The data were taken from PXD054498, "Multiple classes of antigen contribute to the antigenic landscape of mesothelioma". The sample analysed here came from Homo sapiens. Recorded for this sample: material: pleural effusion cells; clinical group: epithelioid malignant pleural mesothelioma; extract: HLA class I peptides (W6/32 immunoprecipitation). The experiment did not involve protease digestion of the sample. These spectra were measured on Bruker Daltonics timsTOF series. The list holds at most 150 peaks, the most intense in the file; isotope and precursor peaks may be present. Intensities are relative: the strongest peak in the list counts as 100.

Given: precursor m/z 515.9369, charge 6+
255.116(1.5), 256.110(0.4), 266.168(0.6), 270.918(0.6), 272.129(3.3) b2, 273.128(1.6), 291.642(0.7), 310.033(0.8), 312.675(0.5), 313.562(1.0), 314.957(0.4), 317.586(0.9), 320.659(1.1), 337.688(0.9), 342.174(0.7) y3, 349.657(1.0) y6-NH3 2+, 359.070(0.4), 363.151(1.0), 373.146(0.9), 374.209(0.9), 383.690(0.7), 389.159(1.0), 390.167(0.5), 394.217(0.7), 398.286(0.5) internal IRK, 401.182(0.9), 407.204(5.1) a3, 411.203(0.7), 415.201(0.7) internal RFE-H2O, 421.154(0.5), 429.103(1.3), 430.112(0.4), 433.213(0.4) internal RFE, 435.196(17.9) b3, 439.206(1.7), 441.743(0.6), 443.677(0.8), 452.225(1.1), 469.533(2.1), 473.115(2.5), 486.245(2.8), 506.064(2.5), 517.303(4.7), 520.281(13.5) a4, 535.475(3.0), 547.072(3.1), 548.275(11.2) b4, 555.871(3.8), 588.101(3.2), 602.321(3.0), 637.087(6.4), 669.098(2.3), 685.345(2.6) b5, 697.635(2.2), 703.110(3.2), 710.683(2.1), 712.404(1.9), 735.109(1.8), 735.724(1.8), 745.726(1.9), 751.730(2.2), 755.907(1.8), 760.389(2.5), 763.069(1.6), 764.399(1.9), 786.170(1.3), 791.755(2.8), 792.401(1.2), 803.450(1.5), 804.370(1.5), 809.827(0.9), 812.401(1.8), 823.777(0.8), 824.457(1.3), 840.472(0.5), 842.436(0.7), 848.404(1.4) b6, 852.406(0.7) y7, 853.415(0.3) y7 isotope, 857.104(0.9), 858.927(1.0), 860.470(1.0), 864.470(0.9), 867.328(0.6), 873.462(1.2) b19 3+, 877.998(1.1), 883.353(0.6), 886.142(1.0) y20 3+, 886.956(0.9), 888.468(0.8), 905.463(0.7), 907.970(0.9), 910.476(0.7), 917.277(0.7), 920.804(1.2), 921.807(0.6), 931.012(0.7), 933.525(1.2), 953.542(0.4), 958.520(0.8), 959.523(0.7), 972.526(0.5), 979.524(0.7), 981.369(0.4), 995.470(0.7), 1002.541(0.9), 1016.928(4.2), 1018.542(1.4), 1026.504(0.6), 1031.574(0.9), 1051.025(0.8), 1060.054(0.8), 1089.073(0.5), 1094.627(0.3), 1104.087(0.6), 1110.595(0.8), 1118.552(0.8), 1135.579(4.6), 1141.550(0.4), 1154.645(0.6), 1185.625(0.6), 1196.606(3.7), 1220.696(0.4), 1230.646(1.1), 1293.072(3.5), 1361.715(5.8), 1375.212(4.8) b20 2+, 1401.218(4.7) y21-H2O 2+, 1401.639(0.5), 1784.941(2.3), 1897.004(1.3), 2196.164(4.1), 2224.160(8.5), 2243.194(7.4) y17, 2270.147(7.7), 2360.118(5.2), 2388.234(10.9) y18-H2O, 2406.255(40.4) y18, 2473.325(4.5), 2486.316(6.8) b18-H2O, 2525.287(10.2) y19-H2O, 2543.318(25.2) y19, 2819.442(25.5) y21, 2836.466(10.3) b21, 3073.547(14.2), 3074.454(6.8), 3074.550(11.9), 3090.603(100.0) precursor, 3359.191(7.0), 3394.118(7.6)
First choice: RDYLHYIRKYNRFEKRHKNMSVH
Assignment confidence: 90%
PTMs: none
Chemical formula: C138H212N46O34S
Calculated monoisotopic mass: 3089.5995 Da
Intensity explained: 56%
Backbone bonds with an ion: 9 of 22
Protein: Small ribosomal subunit protein uS17 (RPS11, P62280)
Position in protein: 90-112
Protein's organism: Homo sapiens
Observed mass: 3089.578 Da
Stretches of unproven order: R1-D2, I7-R16, H17-N19, V22-H23